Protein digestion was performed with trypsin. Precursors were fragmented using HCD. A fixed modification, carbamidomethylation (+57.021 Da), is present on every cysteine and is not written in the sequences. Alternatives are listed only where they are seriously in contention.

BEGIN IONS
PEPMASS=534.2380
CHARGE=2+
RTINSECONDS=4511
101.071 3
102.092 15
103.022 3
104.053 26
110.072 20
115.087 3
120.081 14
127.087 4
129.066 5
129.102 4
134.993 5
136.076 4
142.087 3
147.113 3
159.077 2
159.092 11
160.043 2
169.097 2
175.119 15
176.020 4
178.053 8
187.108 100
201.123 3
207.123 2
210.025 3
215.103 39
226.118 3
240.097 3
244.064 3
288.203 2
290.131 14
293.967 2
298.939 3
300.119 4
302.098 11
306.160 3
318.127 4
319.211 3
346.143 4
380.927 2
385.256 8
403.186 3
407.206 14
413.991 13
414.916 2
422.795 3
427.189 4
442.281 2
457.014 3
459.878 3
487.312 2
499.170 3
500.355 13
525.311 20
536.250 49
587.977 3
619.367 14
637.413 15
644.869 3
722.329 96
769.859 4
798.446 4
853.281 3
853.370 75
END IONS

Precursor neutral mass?
1066.461 Da, from (m/z − 1.00728) × 2.

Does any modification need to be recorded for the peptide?
No modifications to list.

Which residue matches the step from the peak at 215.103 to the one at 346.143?
It works out to 131.040, which fits methionine (M) (residue mass 131.040).

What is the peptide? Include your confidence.
1) DVMWETMR - near certain, 99%

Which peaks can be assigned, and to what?
104.05 -> imm M, 159.09 -> imm W, 175.12 -> y1+, 187.11 -> a2+, 215.10 -> b2+, 290.13 -> int(MW-CO), 306.16 -> y2+, 318.13 -> int(MW), 346.14 -> b3+, 407.21 -> y3+, 427.19 -> y6++, 536.25 -> y4+, 722.33 -> y5+, 853.37 -> y6+